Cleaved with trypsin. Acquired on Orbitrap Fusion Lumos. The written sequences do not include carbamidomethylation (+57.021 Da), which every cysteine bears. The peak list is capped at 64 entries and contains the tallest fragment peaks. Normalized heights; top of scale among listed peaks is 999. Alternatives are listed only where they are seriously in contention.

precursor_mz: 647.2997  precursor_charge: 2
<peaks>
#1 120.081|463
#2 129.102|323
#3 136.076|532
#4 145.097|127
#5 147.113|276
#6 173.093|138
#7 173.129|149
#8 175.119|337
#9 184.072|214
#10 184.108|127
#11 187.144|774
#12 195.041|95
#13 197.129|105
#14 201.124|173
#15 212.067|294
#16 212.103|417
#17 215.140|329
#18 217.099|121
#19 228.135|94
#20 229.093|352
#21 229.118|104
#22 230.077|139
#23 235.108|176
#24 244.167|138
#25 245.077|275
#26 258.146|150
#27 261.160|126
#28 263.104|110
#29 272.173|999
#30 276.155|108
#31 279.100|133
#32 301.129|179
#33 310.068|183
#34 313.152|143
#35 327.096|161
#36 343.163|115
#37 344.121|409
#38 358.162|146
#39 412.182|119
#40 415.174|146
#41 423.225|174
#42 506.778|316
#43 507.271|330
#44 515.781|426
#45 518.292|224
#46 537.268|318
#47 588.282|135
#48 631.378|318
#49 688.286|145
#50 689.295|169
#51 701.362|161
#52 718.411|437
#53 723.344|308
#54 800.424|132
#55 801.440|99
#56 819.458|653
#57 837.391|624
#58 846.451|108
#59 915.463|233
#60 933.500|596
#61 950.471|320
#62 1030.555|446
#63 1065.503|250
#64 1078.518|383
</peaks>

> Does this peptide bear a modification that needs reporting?
No, there is none to report.

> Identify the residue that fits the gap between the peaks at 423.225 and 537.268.
The gap amounts to 114.043; the matching residue is asparagine (N) at residue mass 114.043.

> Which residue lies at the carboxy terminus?
The residue is lysine (K).

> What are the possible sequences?
NNDINWNFEK
Confidence in the match: 0.99

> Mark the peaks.
* 837.391 = y6
* 120.081 = imm F
* 344.121 = b3
* 229.093 = b2
* 129.102 = y1-H2O
* 950.471 = y7
* 537.268 = y4
* 723.344 = y5
* 212.067 = b2-NH3
* 147.113 = y1
* 1065.503 = y8
* 423.225 = y3
* 327.096 = b3-NH3
* 258.146 = y2-H2O
* 415.174 = int(NWN)
* 343.163 = int(NDI)
* 276.155 = y2

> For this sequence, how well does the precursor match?
Calculated m/z: 647.2966; error: +4.9 ppm.

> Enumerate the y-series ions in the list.
y1, y2, y3, y4, y5, y6, y7 and y8.

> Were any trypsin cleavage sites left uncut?
Zero.

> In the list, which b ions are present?
b2 and b3.